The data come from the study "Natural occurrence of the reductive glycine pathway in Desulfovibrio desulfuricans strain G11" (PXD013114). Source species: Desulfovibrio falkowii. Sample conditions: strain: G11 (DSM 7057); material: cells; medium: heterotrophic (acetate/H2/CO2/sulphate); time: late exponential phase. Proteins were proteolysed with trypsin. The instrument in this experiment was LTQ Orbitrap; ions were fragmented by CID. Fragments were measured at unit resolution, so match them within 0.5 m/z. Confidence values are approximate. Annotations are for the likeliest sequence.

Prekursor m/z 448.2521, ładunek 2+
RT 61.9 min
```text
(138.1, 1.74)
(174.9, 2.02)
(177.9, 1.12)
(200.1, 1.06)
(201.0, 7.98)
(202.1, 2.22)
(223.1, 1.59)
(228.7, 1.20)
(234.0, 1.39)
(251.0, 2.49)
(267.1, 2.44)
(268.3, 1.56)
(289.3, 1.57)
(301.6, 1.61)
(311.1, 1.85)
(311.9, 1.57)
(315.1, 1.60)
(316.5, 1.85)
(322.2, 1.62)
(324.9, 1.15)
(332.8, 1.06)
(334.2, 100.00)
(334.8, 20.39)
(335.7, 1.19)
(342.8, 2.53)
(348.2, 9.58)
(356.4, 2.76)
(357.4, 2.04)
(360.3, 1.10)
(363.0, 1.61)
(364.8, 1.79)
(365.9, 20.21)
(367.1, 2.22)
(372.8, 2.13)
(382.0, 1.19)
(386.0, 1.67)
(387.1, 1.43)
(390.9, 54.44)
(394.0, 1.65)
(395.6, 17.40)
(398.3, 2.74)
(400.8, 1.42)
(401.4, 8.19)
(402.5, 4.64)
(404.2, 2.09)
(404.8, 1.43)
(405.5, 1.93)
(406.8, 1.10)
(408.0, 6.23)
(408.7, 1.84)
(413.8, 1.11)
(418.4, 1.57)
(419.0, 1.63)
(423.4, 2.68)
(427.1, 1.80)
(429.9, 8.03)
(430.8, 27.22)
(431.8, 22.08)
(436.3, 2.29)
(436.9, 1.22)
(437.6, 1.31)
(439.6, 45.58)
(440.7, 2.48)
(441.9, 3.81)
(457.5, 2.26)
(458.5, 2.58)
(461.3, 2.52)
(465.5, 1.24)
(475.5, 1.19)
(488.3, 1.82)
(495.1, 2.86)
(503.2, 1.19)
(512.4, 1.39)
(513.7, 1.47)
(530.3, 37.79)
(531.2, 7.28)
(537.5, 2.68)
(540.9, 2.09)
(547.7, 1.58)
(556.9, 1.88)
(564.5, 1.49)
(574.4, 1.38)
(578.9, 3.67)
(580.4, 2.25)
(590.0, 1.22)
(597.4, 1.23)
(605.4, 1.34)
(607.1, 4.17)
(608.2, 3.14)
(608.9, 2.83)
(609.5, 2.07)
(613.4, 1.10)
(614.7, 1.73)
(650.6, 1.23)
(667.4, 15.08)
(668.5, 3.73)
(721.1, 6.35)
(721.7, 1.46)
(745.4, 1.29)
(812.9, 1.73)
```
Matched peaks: y1 at 174.9; a2 at 201.0; y5^2 at 334.2; b3-H2O at 348.2; b3 at 365.9; b3 isotope at 367.1; y6^2 at 390.9; y3 at 401.4; precursor-H2O^2 at 439.6; b4 at 495.1; y4 at 530.3; y4 isotope at 531.2; y5 at 667.4; y5 isotope at 668.5
Hits:
1) DLHELLR (prob. 99%)
Mods: none
Formula: C39H66N12O12
Theoretical neutral mass: 894.4923 Da
Precursor error: -3.0 ppm
Intensity explained: 56%
Cleavages seen: 5 of 6
Protein: Adenylyl-sulfate reductase subunit alpha (aprA, A0ABQ0E4A1)
Location: 585-591
Species: Desulfovibrio falkowii
Precursor neutral mass: 894.490 Da
Order taken from the database: none